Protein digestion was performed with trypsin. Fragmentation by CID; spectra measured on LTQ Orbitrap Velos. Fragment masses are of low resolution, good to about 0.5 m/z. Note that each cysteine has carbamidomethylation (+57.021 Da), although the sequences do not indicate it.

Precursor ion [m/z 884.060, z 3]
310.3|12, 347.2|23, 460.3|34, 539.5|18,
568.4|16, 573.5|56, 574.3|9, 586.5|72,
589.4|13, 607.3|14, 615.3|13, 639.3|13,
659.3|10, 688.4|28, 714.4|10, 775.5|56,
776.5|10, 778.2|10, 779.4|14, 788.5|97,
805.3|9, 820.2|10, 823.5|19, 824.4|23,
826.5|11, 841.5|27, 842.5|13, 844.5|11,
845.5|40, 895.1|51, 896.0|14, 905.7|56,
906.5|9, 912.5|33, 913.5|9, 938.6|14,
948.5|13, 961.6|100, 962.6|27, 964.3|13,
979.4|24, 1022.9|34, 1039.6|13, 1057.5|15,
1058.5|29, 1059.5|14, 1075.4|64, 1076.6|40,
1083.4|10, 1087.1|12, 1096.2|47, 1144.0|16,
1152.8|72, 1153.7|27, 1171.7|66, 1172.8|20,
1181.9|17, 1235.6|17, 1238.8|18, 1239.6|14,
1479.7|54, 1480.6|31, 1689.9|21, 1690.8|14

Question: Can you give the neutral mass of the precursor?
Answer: In daltons, 2649.158, from (m/z − 1.00728) × 3.

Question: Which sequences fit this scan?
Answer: EYANESFAYCDEPIVSSDIIGDR
Match probability: 99%
Other candidates: n/a

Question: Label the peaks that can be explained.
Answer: {"y3": 347.2, "y4": 460.3, "y5": 573.5, "y6": 688.4, "y7": 775.5, "y9": 961.6, "y11": 1171.7, "y11++": 586.5, "y14++": 788.5, "y16++": 905.7, "y17++": 979.4, "y18++": 1022.9, "b5": 607.3, "b7": 841.5, "b8": 912.5, "b9": 1075.4, "b10": 1235.6, "b12": 1479.7, "b14": 1689.9, "b14++": 845.5, "b15++": 895.1, "b16++": 938.6, "b18++": 1039.6, "b19++": 1096.2, "b20++": 1152.8, "b22++": 1238.8, "y8-H2O": 844.5, "b5-H2O": 589.4, "b7-H2O": 823.5, "b7-NH3": 824.4, "b9-NH3": 1058.5, "b9-H2O or y10-NH3": 1057.5, "y19++ or b19-H2O++": 1087.1, "y20++ or b20-H2O++": 1144.0, "y5 M+1": 574.3, "y7 M+1": 776.5, "b7 M+1": 842.5, "b8 M+1": 913.5, "y9 M+1": 962.6, "b9-NH3 M+1": 1059.5, "y11 M+1": 1172.8, "b12 M+1": 1480.6, "b14 M+1": 1690.8}

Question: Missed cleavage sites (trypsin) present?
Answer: There are none.